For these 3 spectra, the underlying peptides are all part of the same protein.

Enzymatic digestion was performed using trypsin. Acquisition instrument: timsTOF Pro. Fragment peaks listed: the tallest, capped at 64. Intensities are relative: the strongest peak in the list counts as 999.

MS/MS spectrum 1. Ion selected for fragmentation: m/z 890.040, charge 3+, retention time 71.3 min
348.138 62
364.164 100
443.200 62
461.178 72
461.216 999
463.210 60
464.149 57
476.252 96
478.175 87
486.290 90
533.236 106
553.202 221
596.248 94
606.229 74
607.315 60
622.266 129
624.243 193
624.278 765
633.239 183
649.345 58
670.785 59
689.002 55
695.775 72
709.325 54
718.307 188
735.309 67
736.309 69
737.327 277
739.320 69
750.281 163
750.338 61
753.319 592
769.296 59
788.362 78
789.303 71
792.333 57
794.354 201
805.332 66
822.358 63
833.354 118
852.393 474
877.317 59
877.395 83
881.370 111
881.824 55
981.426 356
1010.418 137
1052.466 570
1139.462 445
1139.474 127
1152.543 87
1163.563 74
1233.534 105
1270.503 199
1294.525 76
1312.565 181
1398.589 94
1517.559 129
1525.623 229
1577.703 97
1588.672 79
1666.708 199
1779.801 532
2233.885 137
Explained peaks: y3 (364.164), y4 (461.216), int(MSC(+57.02)V) (478.175), b5 (553.202), a6 (596.248), b6-H2O (606.229), b6 (624.243), y5 (624.278), a7 (709.325), y6-H2O (735.309), b7 (737.327), y6 (753.319), b8 (794.354), y7 (852.393), y8 (981.426), b10 (1010.418), y9 (1052.466), b11 (1139.462), b12 (1270.503), y11-NH3 (1294.525), y12 (1398.589), b14 (1517.559)
Sequence: C(+57.02)TAGYALGTDEMSC(+57.02)VAEVEYPC(+57.02)GK
Confidence: 99%
Not ruled out: -

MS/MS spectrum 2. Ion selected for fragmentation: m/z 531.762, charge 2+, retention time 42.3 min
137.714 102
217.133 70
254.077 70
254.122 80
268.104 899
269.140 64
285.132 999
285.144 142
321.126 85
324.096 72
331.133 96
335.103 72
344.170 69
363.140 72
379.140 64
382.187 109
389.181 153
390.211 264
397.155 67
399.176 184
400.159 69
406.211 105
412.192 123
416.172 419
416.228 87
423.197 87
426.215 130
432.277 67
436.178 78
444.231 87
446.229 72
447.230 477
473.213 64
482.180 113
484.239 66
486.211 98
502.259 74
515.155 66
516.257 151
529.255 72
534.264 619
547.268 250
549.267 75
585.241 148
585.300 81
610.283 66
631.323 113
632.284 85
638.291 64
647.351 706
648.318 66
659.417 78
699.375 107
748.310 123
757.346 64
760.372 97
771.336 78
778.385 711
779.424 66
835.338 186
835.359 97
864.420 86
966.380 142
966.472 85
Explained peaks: b2 (285.132), int(HML) (382.187), int(MLSG) (389.181), y3 (390.211), b3 (416.172), y4 (447.230), y5-H2O (516.257), b4 (529.255), y5 (534.264), y6 (647.351), y7-H2O (760.372), y7 (778.385)
Sequence: FHMLSGWGK
Confidence: 99%
Not ruled out: -

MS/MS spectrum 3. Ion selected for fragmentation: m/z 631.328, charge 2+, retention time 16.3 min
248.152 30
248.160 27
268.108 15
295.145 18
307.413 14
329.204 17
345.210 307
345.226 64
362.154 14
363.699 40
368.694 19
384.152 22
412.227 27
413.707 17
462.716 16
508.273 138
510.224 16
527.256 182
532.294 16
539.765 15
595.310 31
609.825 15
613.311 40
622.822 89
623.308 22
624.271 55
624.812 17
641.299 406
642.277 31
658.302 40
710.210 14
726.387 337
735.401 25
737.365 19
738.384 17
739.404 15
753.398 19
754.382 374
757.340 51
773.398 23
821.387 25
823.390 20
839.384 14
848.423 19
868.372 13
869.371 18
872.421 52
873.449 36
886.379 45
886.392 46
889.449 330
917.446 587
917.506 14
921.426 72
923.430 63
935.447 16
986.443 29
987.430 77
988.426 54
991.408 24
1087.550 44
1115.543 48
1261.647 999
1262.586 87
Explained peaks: y2 (248.160), y3 (345.210), int(PGDN) (384.152), b4 (412.227), y4 (508.273), b5-NH3 (510.224), b5 (527.256), p-NH3++ (622.822), b6-NH3 (624.271), b6 (641.299), a7 (726.387), y6 (735.401), b7 (754.382), a8 (889.449), b8 (917.446), a10 (1087.550), b10 (1115.543), p (1261.647)
Sequence: RTPGDNIYPTK
Confidence: 99%
Not ruled out: -

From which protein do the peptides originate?
Coagulation factor VIIi (f7i, A0A6P6NS66, Carassius auratus).

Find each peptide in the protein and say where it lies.
CTAGYALGTDEMSCVAEVEYPCGK (151-174), FHMLSGWGK (312-320), RTPGDNIYPTK (321-331).

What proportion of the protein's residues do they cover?
10% (44 of 447 residues).